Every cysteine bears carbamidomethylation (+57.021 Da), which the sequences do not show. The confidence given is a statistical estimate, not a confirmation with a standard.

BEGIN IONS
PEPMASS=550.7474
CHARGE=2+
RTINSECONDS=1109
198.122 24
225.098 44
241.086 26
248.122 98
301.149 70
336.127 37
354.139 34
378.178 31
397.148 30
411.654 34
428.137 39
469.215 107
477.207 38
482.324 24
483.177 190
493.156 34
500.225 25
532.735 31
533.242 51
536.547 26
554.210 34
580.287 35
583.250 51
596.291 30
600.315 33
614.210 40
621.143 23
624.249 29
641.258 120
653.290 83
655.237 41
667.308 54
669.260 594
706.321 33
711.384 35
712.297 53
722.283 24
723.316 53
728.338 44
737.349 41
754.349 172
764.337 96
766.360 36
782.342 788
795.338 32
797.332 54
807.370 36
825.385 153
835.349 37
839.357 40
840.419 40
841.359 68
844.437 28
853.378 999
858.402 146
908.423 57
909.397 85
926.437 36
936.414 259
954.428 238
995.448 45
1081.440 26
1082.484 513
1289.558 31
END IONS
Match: SHEEWLATQ (high, 99%)
Molecular formula: C48H69N13O17
Calculated mass: 1099.4934 Da
Precursor mass error: -12.0 ppm
Explained intensity: 62%
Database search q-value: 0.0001
From protein: cysteine--tRNA ligase (PDIGIT_LOCUS7730, A0A9W4UED8)
Taxon: Periconia digitata
Observed mass: 1099.480 Da
Explained peaks:
ion	m/z
b2	225.10
y2	248.12
y3-H2O	301.15
b3-H2O	336.13
b3	354.14
b4	483.18
y5-H2O	600.32
b5	669.26
a6	754.35
b6-H2O	764.34
b6	782.34
a7	825.39
b7	853.38
y7-H2O	858.40
a8	926.44
b8-H2O	936.41
b8	954.43
y8-H2O	995.45

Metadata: Species of origin: Periconia digitata. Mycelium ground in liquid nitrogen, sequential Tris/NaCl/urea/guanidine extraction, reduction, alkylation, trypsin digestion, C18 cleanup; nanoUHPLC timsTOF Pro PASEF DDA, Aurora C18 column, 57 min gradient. The digesting enzyme was trypsin. The instrument was timsTOF Pro.